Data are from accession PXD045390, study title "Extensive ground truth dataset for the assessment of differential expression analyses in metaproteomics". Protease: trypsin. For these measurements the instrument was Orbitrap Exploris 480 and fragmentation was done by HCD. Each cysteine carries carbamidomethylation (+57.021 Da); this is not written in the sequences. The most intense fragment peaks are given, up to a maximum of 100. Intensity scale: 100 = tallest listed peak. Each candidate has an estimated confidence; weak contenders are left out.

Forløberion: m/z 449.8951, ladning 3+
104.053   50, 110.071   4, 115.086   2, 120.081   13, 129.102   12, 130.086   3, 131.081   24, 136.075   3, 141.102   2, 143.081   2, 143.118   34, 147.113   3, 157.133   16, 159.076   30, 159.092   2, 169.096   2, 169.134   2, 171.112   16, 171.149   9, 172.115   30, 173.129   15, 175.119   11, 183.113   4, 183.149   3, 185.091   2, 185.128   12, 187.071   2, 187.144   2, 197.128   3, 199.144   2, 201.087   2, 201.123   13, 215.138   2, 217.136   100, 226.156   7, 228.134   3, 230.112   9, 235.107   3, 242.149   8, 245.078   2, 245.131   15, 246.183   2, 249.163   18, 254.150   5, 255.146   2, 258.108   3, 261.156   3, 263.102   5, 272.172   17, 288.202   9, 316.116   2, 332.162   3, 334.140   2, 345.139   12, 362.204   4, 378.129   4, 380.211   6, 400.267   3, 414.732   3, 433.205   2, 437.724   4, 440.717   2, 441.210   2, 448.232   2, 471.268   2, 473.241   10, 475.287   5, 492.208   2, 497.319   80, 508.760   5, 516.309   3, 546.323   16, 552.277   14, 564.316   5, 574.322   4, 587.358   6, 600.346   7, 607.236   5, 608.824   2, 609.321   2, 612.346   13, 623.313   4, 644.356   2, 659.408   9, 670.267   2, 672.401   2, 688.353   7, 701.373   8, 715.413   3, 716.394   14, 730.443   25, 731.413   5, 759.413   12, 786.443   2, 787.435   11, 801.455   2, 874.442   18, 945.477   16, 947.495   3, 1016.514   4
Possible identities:
1) MLSAADFDPKPR	high, 99%
Mods: none
Mass error: -1.3 ppm
Bond coverage: 11 of 11
Neutral mass: 1346.663 Da
Assigned peaks: {"104.053": "imm(M)", "115.086": "int(AA-CO)", "120.081": "imm(F)", "131.081": "int(SA-CO)", "143.081": "int(AA)", "159.076": "int(SA)", "173.129": "int(LS-CO)", "175.119": "y1+", "183.113": "int(LS-H2O)", "187.071": "int(AD)", "201.123": "int(LS)", "217.136": "a2+", "226.156": "int(PK)", "230.112": "int(SAA)", "235.107": "int(DF-CO)", "245.131": "b2+", "249.163": "y4++", "255.146": "y2-NH3+", "258.108": "int(AAD)", "263.102": "int(DF)", "272.172": "y2+", "332.162": "b3+", "334.140": "int(ADF)", "345.139": "int(SAAD)", "378.129": "int(DFD)", "380.211": "y6++", "400.267": "y3+", "437.724": "y7++", "473.241": "y8++", "497.319": "y4+", "508.760": "y9++", "552.277": "y10++", "608.824": "y11++", "609.321": "y11++ isotope", "612.346": "y5+", "759.413": "y6+", "874.442": "y7+", "945.477": "y8+", "1016.514": "y9+"}
Likely co-fragmented peptide: GIALALTNK (2+), giving y1+ 147.113, b2+ 171.112, b3+ 242.149, y2+ 261.156, y3+ 362.204, y4+ 475.287, y5+ 546.323, y6+ 659.408, y7+ 730.443